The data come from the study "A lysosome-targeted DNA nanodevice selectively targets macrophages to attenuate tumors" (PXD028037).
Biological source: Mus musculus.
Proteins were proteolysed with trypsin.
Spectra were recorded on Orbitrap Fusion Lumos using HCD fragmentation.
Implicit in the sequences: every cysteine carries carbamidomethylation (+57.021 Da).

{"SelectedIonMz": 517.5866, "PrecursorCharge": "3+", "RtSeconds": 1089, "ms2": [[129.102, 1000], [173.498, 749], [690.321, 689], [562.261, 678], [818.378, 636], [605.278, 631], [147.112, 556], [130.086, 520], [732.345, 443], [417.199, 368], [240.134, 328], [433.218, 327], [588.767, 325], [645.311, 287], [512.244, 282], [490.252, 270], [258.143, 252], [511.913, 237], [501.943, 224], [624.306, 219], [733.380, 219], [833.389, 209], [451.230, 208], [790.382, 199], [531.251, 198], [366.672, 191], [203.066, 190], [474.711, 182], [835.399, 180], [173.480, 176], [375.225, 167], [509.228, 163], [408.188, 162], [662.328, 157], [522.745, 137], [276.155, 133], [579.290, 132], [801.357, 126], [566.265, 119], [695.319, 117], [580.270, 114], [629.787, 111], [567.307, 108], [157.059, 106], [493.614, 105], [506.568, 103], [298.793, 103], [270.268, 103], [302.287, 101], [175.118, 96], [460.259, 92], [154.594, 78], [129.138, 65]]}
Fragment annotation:
* 147.112 = y(1) +K
* 276.155 = y(2) +E
* 375.225 = y(3) +V
* 490.252 = y(4) +D
* 605.278 = y(5) +N[Deamidated]
* 733.380 = y(6) +K
* 433.218 = b(3) +RFE
* 562.261 = b(4) +E
* 690.321 = b(5) +Q
* 818.378 = b(6) +Q
* 531.251 = b(8)++ +KN[Deamidated]
* 588.767 = b(9)++ +D
* 129.102 = y(1)-H2O
* 130.086 = y(1)-NH3
* 258.143 = y(2)-H2O
* 801.357 = b(6)-NH3
* 522.745 = b(8)-NH3++
* 629.787 = b(10)-NH3++
* 662.328 = a(5)
* 790.382 = a(6)
* 511.913 = parent-NH3+++
* 512.244 = parent-NH3+++ 13C
Likeliest peptide: RFEEQQKN[Deamidated]DVEK, high
Molecular formula: C65H103N19O25; Theoretical neutral mass: 1549.7373 Da; Bond coverage: 9 of 11; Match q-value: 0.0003; Protein: Zinc finger CCHC domain-containing protein 8 (Zcchc8, Q9CYA6); Taxon: Mus musculus